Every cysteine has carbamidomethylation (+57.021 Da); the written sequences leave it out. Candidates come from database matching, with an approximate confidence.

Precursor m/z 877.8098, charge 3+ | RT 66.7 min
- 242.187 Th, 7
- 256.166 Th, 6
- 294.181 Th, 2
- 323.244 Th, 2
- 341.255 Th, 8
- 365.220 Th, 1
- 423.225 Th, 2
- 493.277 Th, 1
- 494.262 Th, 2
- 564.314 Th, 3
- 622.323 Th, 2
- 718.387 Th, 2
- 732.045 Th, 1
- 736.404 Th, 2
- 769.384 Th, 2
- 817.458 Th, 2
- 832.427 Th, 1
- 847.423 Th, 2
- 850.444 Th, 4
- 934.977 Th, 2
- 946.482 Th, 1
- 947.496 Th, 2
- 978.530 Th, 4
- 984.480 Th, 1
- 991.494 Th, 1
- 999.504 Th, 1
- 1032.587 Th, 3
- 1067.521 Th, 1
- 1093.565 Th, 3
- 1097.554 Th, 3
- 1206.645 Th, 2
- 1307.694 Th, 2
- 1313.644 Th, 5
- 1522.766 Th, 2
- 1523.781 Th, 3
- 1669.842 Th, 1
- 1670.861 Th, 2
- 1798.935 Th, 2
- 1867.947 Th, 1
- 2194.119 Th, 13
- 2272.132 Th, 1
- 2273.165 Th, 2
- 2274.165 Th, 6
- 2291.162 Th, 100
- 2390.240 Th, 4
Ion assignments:
mz,ion
294.181,y2 +FK
365.220,y3 +A
493.277,y4 +Q
564.314,y5 +A
736.404,y7 +TA
850.444,y8 +N
978.530,y9 +K
1093.565,y10 +D
1206.645,y11 +L
1307.694,y12 +T
718.387,y13++ +Q
1669.842,y15 +FS
934.977,y17++ +AQ
2194.119,y20 +PS[Formyl]I
1097.554,y20++
2291.162,y21 +P
2390.240,y22 +V
242.187,b2 +LK
341.255,b3 +V
832.427,y8-H2O
2273.165,y21-H2O
2274.165,y21-NH3
323.244,b3-H2O
423.225,PPS[Formyl]I internal
494.262,PPS[Formyl]IA internal
622.323,PPS[Formyl]IAQ internal
Call: LKVPPS[Formyl]IAQFSQTLDKNTAAQAFK
Reliability: highly likely
Modified residues: formylation on S6; Formula: C119H191N31O36; Theoretical neutral mass: 2630.4068 Da; Error: +0.3 ppm; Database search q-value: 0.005

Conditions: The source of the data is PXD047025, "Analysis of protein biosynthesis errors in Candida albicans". Sample species: Candida albicans. The study develops mass spectrometry and bioinformatics pipelines to detect low-level amino acid misincorporation across the Candida albicans proteome. It compares a wild-type strain with an engineered strain that misincorporates leucine at high levels at CUG codons. Each lysate was split into 8 gel fractions, and the fractions were reinjected using exclusion lists. Sample details: strain: T0; genotype: wild type; material: cells; medium: YPD; time: exponential phase (OD 1.0-1.5). enzyme=trypsin. MS used: Q Exactive.